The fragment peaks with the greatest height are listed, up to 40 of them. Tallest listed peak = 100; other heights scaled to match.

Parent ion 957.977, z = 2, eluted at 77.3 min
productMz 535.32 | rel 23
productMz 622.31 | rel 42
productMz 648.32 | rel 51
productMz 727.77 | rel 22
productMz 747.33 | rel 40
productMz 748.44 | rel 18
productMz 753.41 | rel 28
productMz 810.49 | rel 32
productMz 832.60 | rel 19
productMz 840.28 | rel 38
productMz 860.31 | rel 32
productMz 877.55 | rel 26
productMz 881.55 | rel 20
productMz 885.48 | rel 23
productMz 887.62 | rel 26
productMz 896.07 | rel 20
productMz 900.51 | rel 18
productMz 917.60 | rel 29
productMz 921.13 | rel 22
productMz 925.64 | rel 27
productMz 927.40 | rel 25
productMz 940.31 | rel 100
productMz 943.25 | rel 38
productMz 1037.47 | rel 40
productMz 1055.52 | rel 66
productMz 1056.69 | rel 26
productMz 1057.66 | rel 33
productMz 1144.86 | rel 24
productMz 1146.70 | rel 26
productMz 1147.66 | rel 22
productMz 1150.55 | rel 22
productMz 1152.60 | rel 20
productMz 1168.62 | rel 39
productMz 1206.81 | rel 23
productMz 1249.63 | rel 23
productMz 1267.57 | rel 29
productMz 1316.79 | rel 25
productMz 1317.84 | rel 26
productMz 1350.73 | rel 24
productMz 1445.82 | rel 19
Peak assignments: y5 622.31 | y6 753.41 | y7 840.28 | y10 1055.52 | y11 1168.62 | y12 1267.57 | y16 2+ 810.49 | b6 535.32 | b7 648.32 | b8 747.33 | b9 860.31 | b10 917.60 | b15 1350.73 | y11-H2O 1150.55 | y12-H2O 1249.63 | b10-NH3 900.51 | b12-H2O 1057.66 | b8 isotope 748.44 | y10 isotope 1056.69
Best match: [-17.0265]-QIAPAALVLGSASMGNEM[+15.9949]R (confidence 0.95)
PTMs: cyclisation to pyroglutamate on the N-terminus and oxidation on M18 | Chemical formula: C80H135N23O27S2 | Cleavages seen: 10 of 18 | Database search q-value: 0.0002 | Precursor neutral mass: 1913.939 Da | Residues whose order the peaks leave open: Q1-A3, P4-A6, S11-A12, N16-R19

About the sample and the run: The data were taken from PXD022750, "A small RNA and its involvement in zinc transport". Taxonomy: Haloferax volcanii. Sample details: strain: H66; genotype: wild type; material: cells; extract: cytosolic fraction; medium: Hv-Ca medium with uracil; time: exponential phase (OD650 0.6-0.74). Cleaved with trypsin. Peptides were fragmented with CID and the spectra were recorded on LTQ Orbitrap Velos. Fragment masses are of low resolution, good to about 0.5 m/z.